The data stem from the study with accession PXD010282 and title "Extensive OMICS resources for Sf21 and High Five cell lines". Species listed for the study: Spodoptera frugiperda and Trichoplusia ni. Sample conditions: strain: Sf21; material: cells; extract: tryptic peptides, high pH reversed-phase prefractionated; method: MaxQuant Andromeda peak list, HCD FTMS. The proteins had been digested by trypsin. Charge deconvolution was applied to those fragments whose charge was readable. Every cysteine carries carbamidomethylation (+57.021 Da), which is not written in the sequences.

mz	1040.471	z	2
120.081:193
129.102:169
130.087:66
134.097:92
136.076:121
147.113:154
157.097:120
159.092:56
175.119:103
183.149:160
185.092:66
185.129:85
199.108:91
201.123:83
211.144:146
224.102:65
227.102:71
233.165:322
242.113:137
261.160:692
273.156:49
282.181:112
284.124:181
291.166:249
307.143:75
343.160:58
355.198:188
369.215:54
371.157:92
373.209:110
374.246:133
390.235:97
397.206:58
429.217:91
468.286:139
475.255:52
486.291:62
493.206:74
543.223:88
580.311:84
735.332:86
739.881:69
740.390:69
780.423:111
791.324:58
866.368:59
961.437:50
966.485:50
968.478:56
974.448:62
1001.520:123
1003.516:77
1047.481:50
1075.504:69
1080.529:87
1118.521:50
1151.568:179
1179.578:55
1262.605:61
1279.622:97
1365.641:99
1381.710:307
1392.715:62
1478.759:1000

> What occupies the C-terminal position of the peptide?
K, that is, lysine.

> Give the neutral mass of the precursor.
A neutral mass of 2078.927 Da follows from (m/z − 1.00728) × 2.

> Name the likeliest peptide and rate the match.
SPGEWSAGESLLMLEDACK (almost certain, 99%)

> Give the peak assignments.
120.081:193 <unknown>
129.102:169 <y1-H2O>
130.087:66 <y1-NH3>
134.097:92 <unknown>
136.076:121 <unknown>
147.113:154 <y1>
157.097:120 <a2>
159.092:56 <immonium W>
175.119:103 <unknown>
183.149:160 <unknown>
185.092:66 <b2>
185.129:85 <unknown>
199.108:91 <unknown>
201.123:83 <unknown>
211.144:146 <unknown>
224.102:65 <b3-H2O>
227.102:71 <unknown>
233.165:322 <unknown>
242.113:137 <b3>
261.160:692 <unknown>
273.156:49 <unknown>
282.181:112 <unknown>
284.124:181 <unknown>
291.166:249 <unknown>
307.143:75 <y2>
343.160:58 <a4>
355.198:188 <unknown>
369.215:54 <unknown>
371.157:92 <b4>
373.209:110 <unknown>
374.246:133 <unknown>
390.235:97 <unknown>
397.206:58 <unknown>
429.217:91 <unknown>
468.286:139 <unknown>
475.255:52 <unknown>
486.291:62 <unknown>
493.206:74 <y4>
543.223:88 <unknown>
580.311:84 <unknown>
735.332:86 <y6>
739.881:69 <unknown>
740.390:69 <unknown>
780.423:111 <unknown>
791.324:58 <unknown>
866.368:59 <y7>
961.437:50 <y8-H2O>
966.485:50 <unknown>
968.478:56 <unknown>
974.448:62 <unknown>
1001.520:123 <unknown>
1003.516:77 <unknown>
1047.481:50 <unknown>
1075.504:69 <y9-NH3>
1080.529:87 <unknown>
1118.521:50 <unknown>
1151.568:179 <unknown>
1179.578:55 <y10>
1262.605:61 <unknown>
1279.622:97 <unknown>
1365.641:99 <y12>
1381.710:307 <unknown>
1392.715:62 <unknown>
1478.759:1000 <unknown>

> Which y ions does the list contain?
y1, y2, y4, y6, y7, y10 and y12.